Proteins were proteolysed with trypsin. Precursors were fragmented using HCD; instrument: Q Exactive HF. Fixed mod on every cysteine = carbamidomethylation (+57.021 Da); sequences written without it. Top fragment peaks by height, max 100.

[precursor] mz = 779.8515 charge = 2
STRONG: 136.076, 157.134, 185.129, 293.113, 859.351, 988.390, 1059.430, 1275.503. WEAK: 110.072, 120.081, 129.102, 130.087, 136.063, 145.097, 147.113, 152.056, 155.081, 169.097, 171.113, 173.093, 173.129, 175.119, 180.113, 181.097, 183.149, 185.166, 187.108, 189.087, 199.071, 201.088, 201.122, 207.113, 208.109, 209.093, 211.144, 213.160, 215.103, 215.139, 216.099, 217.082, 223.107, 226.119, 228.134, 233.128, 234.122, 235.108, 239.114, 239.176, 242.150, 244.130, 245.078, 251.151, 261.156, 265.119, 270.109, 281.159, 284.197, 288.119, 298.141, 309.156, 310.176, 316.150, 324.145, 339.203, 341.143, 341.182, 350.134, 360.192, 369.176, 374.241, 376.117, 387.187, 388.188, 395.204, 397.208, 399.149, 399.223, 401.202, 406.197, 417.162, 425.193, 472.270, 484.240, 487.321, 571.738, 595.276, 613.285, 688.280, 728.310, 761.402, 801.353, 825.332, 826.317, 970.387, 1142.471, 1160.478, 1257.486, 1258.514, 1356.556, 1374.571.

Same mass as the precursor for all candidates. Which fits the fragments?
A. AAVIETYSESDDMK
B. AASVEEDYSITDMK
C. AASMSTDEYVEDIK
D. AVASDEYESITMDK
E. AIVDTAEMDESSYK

Selected: E, AIVDTAEMDESSYK. b and y ions that find a matching peak: 2 for A, 1 for B, 1 for C, 3 for D and 15 for E.

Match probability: 0.99
Peak labels:
157.134  a2
185.129  b2
1275.503  y11
988.390  y8
136.076  immonium Y
1059.430  y9
859.351  y7
1374.571  y12
1160.478  y10
484.240  y4
147.113  y1
129.102  y1-18
728.310  y6
613.285  y5
215.103  int(VD)
397.208  y3
316.150  int(VDT)
217.082  int(DT)
310.176  y2
270.109  int(DTA-18)
1257.486  y11-18
284.197  b3
298.141  int(VDT-18)
187.108  int(VD-28)
173.093  int(TA)
130.087  y1-17
399.223  b4
970.387  y8-18
185.166  int(IV-28)
288.119  int(DTA)
145.097  int(TA-28)
201.088  int(AE)
213.160  int(IV)
595.276  y5-18
417.162  int(DTAE)
245.078  int(DE)
387.187  int(VDTA)
1356.556  y12-18
1142.471  y10-18
199.071  int(DT-18)
376.117  int(EMD)
189.087  int(DT-28)
155.081  int(TA-18)
571.738  y10-18^2+